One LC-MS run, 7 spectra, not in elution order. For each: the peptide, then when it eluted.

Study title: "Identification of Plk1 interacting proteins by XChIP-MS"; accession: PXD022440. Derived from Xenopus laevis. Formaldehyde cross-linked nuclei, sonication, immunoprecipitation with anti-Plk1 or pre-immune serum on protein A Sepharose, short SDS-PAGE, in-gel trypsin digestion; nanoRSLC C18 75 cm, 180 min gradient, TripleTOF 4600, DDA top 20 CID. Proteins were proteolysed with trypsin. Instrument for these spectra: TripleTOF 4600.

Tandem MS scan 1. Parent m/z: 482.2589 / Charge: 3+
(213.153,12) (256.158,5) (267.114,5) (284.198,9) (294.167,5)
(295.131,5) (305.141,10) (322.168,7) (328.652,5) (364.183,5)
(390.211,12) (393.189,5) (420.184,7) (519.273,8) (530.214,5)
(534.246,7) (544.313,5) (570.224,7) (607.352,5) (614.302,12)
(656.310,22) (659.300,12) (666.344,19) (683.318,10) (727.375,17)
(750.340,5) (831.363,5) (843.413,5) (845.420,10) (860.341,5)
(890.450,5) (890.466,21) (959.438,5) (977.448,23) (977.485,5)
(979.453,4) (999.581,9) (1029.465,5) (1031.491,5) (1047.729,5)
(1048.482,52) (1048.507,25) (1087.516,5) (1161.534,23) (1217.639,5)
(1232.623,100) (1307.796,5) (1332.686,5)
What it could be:
- IVALASYAHEWGK (99%)
Fragment assignments: b3 (284.20), y6++ (364.18), y3 (390.21), b10-H2O++ (519.27), y5 (656.31), y12++ (666.34), y8-H2O (959.44), y8 (977.45), y9 (1048.48), y11 (1232.62)
Elution time: 88.6 minutes

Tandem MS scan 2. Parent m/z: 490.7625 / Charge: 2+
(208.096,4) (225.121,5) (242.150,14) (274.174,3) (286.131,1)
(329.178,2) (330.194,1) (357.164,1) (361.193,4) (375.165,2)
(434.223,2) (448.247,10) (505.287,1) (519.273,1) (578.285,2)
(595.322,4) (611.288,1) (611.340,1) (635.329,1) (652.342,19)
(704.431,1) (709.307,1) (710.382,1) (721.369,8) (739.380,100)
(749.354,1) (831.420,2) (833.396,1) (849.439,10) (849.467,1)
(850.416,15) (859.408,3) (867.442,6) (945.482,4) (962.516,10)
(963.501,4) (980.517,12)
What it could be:
- LQSGFSSVR (99%)
Fragment assignments: b2-NH3 (225.12), b2 (242.15), b3 (329.18), y8++ (434.22), y4 (448.25), y5-NH3 (578.29), y5 (595.32), y6 (652.34), y7-H2O (721.37), y7 (739.38), y8-NH3 (850.42), y8 (867.44), parent (980.52)
Elution time: 44.8 minutes

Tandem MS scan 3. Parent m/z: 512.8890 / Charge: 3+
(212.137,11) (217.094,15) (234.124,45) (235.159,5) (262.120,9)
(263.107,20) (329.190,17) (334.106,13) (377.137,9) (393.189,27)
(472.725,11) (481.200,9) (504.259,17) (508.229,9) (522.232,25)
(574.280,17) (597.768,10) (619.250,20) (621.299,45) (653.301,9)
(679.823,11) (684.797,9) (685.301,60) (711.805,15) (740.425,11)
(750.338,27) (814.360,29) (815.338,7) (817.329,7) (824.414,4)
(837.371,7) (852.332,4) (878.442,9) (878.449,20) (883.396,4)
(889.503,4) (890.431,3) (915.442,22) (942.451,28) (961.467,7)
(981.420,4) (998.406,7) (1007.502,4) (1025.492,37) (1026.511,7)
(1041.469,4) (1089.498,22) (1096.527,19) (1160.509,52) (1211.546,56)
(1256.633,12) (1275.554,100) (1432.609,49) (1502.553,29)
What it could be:
- NFDAM[+15.9949]KEYEAM[+15.9949]R (99%)
Fragment assignments: a2 (234.12), b2 (262.12), int(DAM[+15.9949]) (334.11), y3 (393.19), y4 (522.23), y5-CH4SO (621.30), y5 (685.30), y11++ (711.81), y7-CH4SO (878.44), y7 (942.45), b8-NH3 (998.41), y9 (1160.51), y10-CH4SO (1211.55), y10 (1275.55)
Elution time: 40.5 minutes

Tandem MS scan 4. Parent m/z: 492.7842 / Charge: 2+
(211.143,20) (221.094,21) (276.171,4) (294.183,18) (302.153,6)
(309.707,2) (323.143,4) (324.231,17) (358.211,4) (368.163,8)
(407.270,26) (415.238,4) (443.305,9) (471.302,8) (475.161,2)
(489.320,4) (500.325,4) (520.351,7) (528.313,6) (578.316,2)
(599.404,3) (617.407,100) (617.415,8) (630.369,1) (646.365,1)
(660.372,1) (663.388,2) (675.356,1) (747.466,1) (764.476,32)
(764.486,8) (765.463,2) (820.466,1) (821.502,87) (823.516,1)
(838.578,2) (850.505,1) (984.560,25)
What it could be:
- YGFPIIFK (99%)
Fragment assignments: b2 (221.09), y2-H2O (276.17), y2 (294.18), int(GFP) (302.15), int(PII) (324.23), b3 (368.16), y3 (407.27), int(GFPI) (415.24), int(FPII) (471.30), y4 (520.35), y5 (617.41), y6 (764.48), y7 (821.50), parent (984.56)
Elution time: 127.7 minutes

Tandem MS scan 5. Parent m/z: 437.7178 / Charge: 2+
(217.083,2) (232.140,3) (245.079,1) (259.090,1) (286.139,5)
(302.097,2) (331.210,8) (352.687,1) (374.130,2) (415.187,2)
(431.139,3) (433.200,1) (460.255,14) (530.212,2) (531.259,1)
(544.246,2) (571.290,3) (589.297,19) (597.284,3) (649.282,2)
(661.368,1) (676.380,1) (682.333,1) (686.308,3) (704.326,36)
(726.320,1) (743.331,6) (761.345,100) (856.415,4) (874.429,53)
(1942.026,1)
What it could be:
- IGDEEVGR (99%)
Fragment assignments: int(DE-CO) (217.08), y2 (232.14), int(DE) (245.08), b3 (286.14), int(GDE) (302.10), y3 (331.21), b4 (415.19), int(GDEE) (431.14), y4 (460.26), y5-H2O (571.29), y5 (589.30), y6-H2O (686.31), y6 (704.33), y7-H2O (743.33), y7 (761.35), parent (874.43)
Elution time: 29.0 minutes

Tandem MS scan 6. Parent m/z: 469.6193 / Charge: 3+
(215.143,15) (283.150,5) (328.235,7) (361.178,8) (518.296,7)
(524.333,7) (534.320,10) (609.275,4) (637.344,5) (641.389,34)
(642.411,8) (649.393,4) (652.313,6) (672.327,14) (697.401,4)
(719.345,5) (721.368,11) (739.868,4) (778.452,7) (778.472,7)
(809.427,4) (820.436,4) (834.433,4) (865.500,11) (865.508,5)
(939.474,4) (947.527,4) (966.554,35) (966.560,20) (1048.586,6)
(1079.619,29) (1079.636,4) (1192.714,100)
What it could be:
- TIIITSHPGQIVK (99%)
Fragment assignments: b2 (215.14), y6 (641.39), y7 (778.45), y8 (865.50), y9 (966.55), b10 (1048.59), y10 (1079.62), y11 (1192.71)
Elution time: 65.7 minutes

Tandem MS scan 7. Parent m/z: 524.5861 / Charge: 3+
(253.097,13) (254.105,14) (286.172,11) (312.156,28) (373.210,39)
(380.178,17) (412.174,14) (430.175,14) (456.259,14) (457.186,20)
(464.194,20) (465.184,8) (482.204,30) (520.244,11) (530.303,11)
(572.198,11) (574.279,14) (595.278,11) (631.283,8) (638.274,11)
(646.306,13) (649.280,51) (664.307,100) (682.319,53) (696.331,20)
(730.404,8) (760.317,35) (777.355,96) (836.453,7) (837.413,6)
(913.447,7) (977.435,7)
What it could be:
- DHQTLSIQEM[+15.9949]PEK (99%)
Fragment assignments: b2 (253.10), y3 (373.21), y6-H2O++ (380.18), b4-H2O (464.19), b4-NH3 (465.18), b4 (482.20), y4 (520.24), b5 (595.28), y5-H2O (631.28), y5 (649.28), b6-H2O (664.31), b6 (682.32), y6-NH3 (760.32), y6 (777.36)
Elution time: 48.2 minutes